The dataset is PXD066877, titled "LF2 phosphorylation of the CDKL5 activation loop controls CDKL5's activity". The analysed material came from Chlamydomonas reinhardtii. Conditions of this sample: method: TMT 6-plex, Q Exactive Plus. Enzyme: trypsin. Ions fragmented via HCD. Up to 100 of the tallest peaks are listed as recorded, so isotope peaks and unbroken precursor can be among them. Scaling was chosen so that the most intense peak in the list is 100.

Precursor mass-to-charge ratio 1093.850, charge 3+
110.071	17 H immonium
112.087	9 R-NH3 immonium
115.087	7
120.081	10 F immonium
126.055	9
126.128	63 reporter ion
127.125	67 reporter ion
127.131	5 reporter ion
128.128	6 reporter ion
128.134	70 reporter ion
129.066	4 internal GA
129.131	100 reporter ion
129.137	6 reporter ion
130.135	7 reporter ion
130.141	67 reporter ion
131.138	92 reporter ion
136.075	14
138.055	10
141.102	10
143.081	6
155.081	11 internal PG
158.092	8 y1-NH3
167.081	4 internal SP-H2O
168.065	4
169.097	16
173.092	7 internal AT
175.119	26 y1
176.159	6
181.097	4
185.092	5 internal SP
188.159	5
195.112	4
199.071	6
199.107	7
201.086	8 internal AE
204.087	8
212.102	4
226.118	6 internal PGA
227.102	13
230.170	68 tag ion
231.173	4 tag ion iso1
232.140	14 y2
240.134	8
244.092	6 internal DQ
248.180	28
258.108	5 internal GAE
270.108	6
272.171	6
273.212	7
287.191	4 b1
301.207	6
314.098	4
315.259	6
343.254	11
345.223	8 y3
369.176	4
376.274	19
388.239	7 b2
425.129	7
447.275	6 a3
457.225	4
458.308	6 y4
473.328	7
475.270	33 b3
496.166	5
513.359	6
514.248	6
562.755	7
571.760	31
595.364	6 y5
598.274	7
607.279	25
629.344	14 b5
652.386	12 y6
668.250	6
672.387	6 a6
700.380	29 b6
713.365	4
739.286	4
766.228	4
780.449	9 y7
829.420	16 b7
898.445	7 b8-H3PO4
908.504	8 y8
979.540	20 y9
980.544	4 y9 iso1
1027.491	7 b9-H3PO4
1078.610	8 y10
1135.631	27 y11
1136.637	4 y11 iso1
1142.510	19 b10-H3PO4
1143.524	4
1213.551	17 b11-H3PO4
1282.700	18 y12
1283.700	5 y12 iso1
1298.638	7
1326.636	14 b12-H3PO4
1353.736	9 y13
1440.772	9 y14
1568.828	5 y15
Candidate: (tmt)-GTSPGAES(ph)EDALATDQSAFGVAQQGHLLGR
Estimated probability: 99%
Modifications: a TMT 6/10/11-plex tag on the N-terminus and phosphorylation on S8
Molecular formula: C132[13C]4H217N39[15N]O52P
Bond coverage: 21 of 29
Source protein: Uncharacterized protein (CHLRE_04g216000v5, A0A2K3DTQ6)
Location: 61-90
Taxon: Chlamydomonas reinhardtii
Neutral mass: 3278.528 Da